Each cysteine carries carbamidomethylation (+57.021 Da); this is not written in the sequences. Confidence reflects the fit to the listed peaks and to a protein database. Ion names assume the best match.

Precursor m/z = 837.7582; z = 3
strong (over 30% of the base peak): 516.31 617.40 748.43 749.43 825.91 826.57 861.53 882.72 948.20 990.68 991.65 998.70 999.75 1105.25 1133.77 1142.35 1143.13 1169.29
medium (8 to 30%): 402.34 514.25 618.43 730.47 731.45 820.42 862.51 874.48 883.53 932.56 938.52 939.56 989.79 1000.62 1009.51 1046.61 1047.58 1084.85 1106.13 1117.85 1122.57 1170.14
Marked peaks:
402.34	y3
514.25	b5
516.31	y4
617.40	y5
618.43	y5+i
730.47	y6-18
731.45	y6-17
748.43	y6
749.43	y6+i
825.91	b15^2
861.53	y7
862.51	y7+i
882.72	b16^2
932.56	y8
938.52	b8
948.20	b17^2
998.70	b18^2
999.75	y17^2
1009.51	b9
1046.61	y9
1047.58	y9+i
1084.85	y19^2
1105.25	b20^2
1122.57	b10
1142.35	y20^2
1169.29	b21^2
Rank 1: DIDGLFNYALTLENAIMTNVQR
Probability: 99%
Elemental formula: C110H175N29O36S
Calculated mass: 2510.2475 Da
Matched intensity: 73%
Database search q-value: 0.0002
Observed mass: 2510.253 Da

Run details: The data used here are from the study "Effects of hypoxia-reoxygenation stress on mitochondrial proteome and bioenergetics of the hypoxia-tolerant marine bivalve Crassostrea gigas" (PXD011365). Sample: Magallana gigas. Sample conditions: material: gill mitochondria; extract: phosphoprotein-enriched mitochondrial proteins. Digestion: trypsin. Expect fragment mass errors of up to 0.5 m/z.